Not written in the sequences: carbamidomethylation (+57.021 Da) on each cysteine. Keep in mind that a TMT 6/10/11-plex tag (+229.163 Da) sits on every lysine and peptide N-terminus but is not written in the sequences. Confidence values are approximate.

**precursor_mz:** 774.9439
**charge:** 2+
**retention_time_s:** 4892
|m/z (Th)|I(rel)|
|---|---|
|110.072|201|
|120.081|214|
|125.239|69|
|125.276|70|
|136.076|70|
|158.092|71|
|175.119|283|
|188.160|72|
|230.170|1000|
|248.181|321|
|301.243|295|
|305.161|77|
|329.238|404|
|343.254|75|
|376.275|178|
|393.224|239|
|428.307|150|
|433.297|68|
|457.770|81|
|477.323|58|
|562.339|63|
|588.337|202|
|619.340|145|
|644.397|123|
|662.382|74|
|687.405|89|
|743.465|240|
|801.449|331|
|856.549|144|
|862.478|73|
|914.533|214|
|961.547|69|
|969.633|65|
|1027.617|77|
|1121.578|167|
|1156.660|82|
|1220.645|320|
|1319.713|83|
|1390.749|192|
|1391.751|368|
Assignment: VVCVNLLEAFR, probability 99%
Elemental formula: C67[13C]4H118N17[15N]O18S
Calculated monoisotopic mass: 1547.8697 Da
Precursor neutral mass: 1547.873 Da
Fragment assignments: 230.170 tag ion | 329.238 b1+ | 801.449 b5+ | 1220.645 y10+ | 301.243 a1+ | 175.119 y1+ | 393.224 y3+ | 120.081 Imm-F | 914.533 b6+ | 588.337 b3+ | 1121.578 y9+ | 428.307 b2+ | 687.405 b4+ | 1156.660 b8+ | 1027.617 b7+ | 305.161 y2-NH3+ | 862.478 y7+ | 158.092 y1-NH3+ | 961.547 y8+

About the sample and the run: Material from Gadus morhua was analysed. Recorded for this sample: material: liver. The proteins underwent trypsin digestion. MS instrument: Q Exactive | fragmentation: HCD.